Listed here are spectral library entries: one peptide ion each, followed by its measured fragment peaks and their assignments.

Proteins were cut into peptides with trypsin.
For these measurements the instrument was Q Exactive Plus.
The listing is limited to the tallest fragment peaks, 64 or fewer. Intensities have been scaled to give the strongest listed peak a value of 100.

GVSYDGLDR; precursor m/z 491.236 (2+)
136.076	5	Y immonium
145.060	1	?
152.558	1	?
157.097	18	b2
175.119	8	y1
178.053	21	?
199.108	2	?
207.972	1	?
223.107	19	internal SY-CO
226.118	2	b3-H2O
228.910	1	?
240.625	1	?
244.106	1	?
244.129	5	b3
246.158	3	?
251.103	6	internal SY
262.058	2	?
290.146	2	y2
294.028	2	?
333.153	1	?
361.185	3	?
366.129	2	internal SYD
369.673	2	y6^2
404.187	1	y7-H2O^2
413.191	2	y7^2
460.250	26	y4
473.089	3	?
503.254	2	?
560.279	12	?
575.278	46	y5
659.345	3	?
713.829	1	?
738.341	24	y6
749.392	2	?
770.386	2	?
807.360	1	?
825.372	100	y7
963.450	10	?
1159.733	2	?
1758.614	2	?
Confidence: secure

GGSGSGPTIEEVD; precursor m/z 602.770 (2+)
84.045	27	E-H2O immonium
84.081	8	?
86.097	40	L/I immonium
88.040	25	D immonium
102.055	82	E immonium
115.050	6	b2
116.035	15	y1-H2O
129.102	9	?
134.045	100	y1
145.060	7	internal GS
183.113	10	?
184.070	6	b3-H2O
187.071	6	?
201.122	12	internal EV-CO
202.082	8	b3
210.025	38	?
229.117	11	internal EV
233.113	78	y2
241.081	8	internal EE-H2O
245.132	7	?
259.091	33	internal EE
307.143	16	?
328.124	15	b5-H2O
340.150	9	internal EEV-H2O
346.135	8	b5
358.160	12	internal EEV
372.179	11	internal IEE
382.169	6	?
385.147	11	b6-H2O
406.212	7	?
438.236	6	?
452.243	7	?
491.197	7	y4
495.255	7	?
498.258	8	?
519.295	12	?
554.258	8	?
565.240	14	?
570.277	19	internal PTIEE
583.249	14	b8-H2O
600.293	7	?
627.298	11	?
642.307	6	?
650.331	16	?
660.309	8	?
669.334	6	?
678.321	26	?
686.355	8	?
696.330	45	b9-H2O
712.287	8	?
714.337	17	b9
721.367	12	?
789.349	6	?
807.365	22	?
825.378	32	b10-H2O
826.368	11	?
841.330	8	?
843.380	36	b10
918.384	7	?
926.415	9	?
936.406	30	?
944.432	11	a11
954.414	74	b11-H2O
972.424	64	b11
Confidence: secure

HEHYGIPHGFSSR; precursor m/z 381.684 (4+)
84.045	13	E-H2O immonium
84.081	9	?
86.097	85	L/I immonium
101.071	8	?
110.072	32	H immonium
112.087	8	R-NH3 immonium
120.081	10	F immonium
129.102	20	?
136.076	18	Y immonium
141.103	5	?
143.117	8	?
147.113	9	?
154.097	12	?
155.081	16	?
164.082	8	?
169.097	4	?
172.108	5	?
175.119	31	y1
182.092	9	?
183.076	4	?
187.108	12	?
188.590	11	?
209.103	7	?
212.619	4	?
215.103	5	?
221.132	4	?
244.165	15	?
254.151	6	?
262.151	6	y2
262.669	4	?
269.658	7	?
282.145	4	?
315.157	4	y11^4
345.669	4	y6^2
350.662	4	?
355.174	4	?
385.256	13	?
386.156	11	b3-H2O
394.195	5	y7^2
396.188	17	?
453.227	7	?
462.270	32	?
496.253	4	y4
524.332	9	?
541.356	20	?
552.296	6	?
553.272	13	y5
570.298	16	?
611.363	6	?
628.389	31	?
652.436	9	?
686.379	4	?
706.366	7	?
709.446	4	?
727.456	92	?
737.331	4	b6
760.393	31	?
842.486	92	?
941.554	60	?
1012.590	16	?
1027.597	12	?
1039.601	17	?
1122.636	100	?
1123.619	7	?
Confidence: secure

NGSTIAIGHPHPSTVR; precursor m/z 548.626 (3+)
120.081	18	?
127.050	11	?
129.102	26	?
130.086	7	?
136.076	11	?
144.077	8	a2
147.113	16	?
160.042	18	?
172.072	27	b2
175.118	15	y1
178.052	37	?
186.088	7	?
187.143	8	internal TI-CO
210.025	23	?
215.139	9	internal TI
223.046	17	?
226.118	8	?
235.119	7	internal HP
241.093	11	b3-H2O
246.156	11	?
251.052	21	?
264.086	6	?
273.119	21	?
308.172	8	internal IGH
325.113	8	?
326.910	7	?
327.664	9	?
331.200	7	?
337.966	13	?
342.139	8	b4-H2O
351.212	7	?
379.208	9	internal AIGH
397.222	6	y7^2
484.286	10	?
494.254	15	y9^2
503.259	11	?
543.290	11	?
559.318	31	y5
560.275	90	?
574.282	12	?
611.280	7	?
649.336	9	?
654.319	12	?
659.344	42	?
689.137	9	?
696.242	7	?
696.374	16	y6
736.904	9	y14^2
750.375	7	?
764.350	7	?
765.410	19	y15^2
770.400	9	?
793.429	98	y7
806.401	8	?
821.374	13	?
822.411	44	?
854.399	9	?
895.410	8	?
969.478	8	?
987.509	10	y9
1100.594	25	y10
1171.632	100	y11
1284.711	43	y12
1385.761	49	y13
Confidence: secure